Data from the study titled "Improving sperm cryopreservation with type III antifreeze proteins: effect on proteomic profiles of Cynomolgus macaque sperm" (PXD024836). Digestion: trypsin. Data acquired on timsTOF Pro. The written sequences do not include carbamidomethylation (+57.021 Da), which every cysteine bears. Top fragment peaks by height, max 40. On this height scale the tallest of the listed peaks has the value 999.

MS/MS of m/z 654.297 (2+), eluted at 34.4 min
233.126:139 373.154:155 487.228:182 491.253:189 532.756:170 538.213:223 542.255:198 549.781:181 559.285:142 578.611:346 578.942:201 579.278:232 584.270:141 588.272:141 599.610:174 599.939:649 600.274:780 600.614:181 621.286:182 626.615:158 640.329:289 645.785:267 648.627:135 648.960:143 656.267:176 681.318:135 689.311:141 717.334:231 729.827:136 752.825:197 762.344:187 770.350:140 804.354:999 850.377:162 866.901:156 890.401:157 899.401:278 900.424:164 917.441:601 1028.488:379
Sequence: ENFISEFEHR
Match confidence: likely
Other possibilities: n/a
Peak labels: y(5) 717.33, y(6) 804.35, y(7) 917.44, y(8)++ 532.76, y(7)-NH3 900.42, b(3)-H2O 373.15, b(4)-NH3 487.23, b(7)-NH3 850.38, precursor-NH3++ 645.79